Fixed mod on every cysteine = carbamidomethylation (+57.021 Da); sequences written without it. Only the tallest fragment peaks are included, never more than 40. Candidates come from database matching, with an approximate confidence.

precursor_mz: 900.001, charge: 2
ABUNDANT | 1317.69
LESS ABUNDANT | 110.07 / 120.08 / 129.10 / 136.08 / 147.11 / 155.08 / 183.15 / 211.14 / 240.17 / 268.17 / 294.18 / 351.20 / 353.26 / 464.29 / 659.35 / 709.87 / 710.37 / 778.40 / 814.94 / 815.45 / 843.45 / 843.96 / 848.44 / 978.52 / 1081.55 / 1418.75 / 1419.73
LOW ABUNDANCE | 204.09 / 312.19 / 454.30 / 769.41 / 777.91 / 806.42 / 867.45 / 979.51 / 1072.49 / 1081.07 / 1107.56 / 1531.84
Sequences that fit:
1. IGPITPLEFYREHVK: 99%
Modifications: none | Molecular formula: C85H131N21O22 | Calculated mass: 1797.9778 Da | Explained intensity: 75% | Backbone bonds with an ion: 8 of 14 | Protein: Bleomycin hydrolase (BLMH, Q13867) | Residues: 245-259 | Residues whose order the peaks leave open: P6-L7, F9-V14
Fragment ions: H immonium at 110.07, F immonium at 120.08, y1-18 at 129.10, Y immonium at 136.08, y1 at 147.11, internal GP at 155.08, internal PI-28 at 183.15, internal PI at 211.14, a3 at 240.17, b3 at 268.17, internal PIT-18 at 294.18, internal PIT at 312.19, b5-18 at 464.29, y10^2 at 659.35, y11^2 at 709.87, y11^2 M+1 at 710.37, y13-17^2 at 806.42, y13^2 at 814.94, y14^2 at 843.45, y14^2 M+1 at 843.96, y7 at 978.52, y8 at 1107.56, y10 at 1317.69, y11 at 1418.75, y12 at 1531.84

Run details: The sample was taken from Homo sapiens. Recorded for this sample: material: cells; extract: HLA class I bound peptides (immunoprecipitation); fraction: SCX fraction 3. The peptide ions were fragmented by HCD.